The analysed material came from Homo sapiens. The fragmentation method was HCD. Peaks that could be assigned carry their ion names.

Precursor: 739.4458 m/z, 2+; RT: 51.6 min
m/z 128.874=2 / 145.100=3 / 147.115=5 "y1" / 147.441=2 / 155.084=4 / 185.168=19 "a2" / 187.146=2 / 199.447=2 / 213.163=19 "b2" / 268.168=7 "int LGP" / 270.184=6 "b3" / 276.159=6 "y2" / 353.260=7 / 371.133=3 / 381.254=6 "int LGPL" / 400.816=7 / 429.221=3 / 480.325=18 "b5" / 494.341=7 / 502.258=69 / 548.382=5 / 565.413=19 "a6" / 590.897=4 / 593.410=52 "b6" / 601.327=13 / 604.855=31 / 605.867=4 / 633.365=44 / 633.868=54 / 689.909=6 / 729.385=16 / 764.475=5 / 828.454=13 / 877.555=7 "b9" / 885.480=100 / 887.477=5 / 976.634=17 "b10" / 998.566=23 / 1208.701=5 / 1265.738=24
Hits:
#1 VLGPLIGVQVPKEK at M+1 (0.80)
#2 VLGPLIGVQ[+0.9840]VPKEK (0.05)
Species: Homo sapiens